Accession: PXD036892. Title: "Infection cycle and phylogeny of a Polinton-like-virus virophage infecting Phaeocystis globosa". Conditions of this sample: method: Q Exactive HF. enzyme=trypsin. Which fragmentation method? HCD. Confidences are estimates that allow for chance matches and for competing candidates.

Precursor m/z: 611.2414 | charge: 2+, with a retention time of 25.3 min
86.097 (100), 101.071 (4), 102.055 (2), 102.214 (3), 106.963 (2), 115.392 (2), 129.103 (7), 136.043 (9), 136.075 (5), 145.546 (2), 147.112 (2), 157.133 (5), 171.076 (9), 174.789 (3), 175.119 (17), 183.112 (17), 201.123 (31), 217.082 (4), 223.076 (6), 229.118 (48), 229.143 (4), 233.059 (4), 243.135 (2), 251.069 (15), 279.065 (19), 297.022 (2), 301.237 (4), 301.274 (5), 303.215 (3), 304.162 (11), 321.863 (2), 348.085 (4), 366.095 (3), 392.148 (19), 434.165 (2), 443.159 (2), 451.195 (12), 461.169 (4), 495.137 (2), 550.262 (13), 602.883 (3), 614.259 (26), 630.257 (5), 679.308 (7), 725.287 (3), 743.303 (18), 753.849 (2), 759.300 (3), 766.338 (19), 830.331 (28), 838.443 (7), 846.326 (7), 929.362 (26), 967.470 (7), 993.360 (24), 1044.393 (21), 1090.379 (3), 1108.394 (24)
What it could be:
1) LDM[Dioxidation]SEYM[Oxidation]ER: strong
Modified residues: dioxidation on M3 and oxidation on M7
Theoretical neutral mass: 1220.4689 Da
Cleavages seen: 8 of 8
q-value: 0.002
Order taken from the database: none
Annotated peaks:
86.10  imm(L/I)
102.06  imm(E)
136.08  imm(Y)
175.12  y1
201.12  a2
217.08  internal-SE
223.08  internal-M[Dioxidation]S-28
229.12  b2
233.06  internal-M[Dioxidation]S-18
251.07  internal-M[Dioxidation]S
279.07  internal-DM[Dioxidation]
304.16  y2
348.09  internal-DM[Dioxidation]S-18
366.10  internal-DM[Dioxidation]S
392.15  b3
434.17  y3-17
451.20  y3
461.17  b4-18
495.14  internal-DM[Dioxidation]SE
550.26  y4-64
614.26  y4
679.31  y5-64
725.29  y5-18
743.30  y5
766.34  y6-64
830.33  y6
929.36  y7-64
993.36  y7
1044.39  y8-64
1090.38  y8-18
1108.39  y8